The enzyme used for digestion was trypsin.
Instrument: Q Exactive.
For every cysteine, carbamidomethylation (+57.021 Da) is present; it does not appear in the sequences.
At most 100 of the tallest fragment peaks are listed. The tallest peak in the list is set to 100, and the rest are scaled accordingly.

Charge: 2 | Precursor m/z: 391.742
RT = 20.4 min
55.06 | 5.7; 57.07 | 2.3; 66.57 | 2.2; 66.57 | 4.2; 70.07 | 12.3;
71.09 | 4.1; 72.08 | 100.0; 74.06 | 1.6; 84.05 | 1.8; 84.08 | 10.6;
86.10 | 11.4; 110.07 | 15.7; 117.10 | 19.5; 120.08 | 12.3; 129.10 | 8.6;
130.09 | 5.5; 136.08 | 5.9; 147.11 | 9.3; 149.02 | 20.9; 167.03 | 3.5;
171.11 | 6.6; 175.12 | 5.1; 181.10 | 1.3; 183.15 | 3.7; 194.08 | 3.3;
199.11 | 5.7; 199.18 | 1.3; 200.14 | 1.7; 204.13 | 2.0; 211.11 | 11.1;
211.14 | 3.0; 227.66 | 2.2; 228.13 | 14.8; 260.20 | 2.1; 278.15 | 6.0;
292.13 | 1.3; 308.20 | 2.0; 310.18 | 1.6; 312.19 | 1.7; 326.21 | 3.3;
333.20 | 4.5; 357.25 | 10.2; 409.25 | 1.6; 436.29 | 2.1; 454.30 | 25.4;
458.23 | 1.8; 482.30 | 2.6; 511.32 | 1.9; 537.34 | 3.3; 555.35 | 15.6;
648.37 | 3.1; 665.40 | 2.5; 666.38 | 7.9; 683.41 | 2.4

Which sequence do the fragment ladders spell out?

The neutral mass calculated from the precursor m/z 391.742 and charge 2+ is 781.469 Da.

y series, C-terminal residue first, counted from water plus a proton (19.018):
y1 147.11: +128.09 = K
y2 260.20: +113.09 = L/I
y3 357.25: +97.05 = P
y4 454.30: +97.05 = P
y5 555.35: +101.05 = T
y6 683.41: +128.06 = Q
Step from the last y ion to MH+: 99.07 = V

The peptide VQTPPLK is the match, with a theoretical mass of 781.470 Da. These steps cannot tell L from I.

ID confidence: 0.99
Fragment matches: immonium V = 72.08; y4 = 454.30; y5 = 555.35; b2 = 228.13; immonium P = 70.07; immonium L/I = 86.10; b2-NH3 = 211.11; immonium K-NH3 = 84.08; y3 = 357.25; y1 = 147.11; y1-H2O = 129.10; y6-NH3 = 666.38; int. TP-CO = 171.11; int. TP = 199.11; y1-NH3 = 130.09; y6-H2O^2 = 333.20; int. PL-CO = 183.15; y5-H2O = 537.34; int. PL = 211.14; y6-H2O = 665.40; y6 = 683.41; y4^2 = 227.66; y4-H2O = 436.29; y2 = 260.20; int. PPL = 308.20; immonium Q-NH3 = 84.05; a2 = 200.14; int. TPPL = 409.25; immonium T = 74.06; int. TP-H2O = 181.10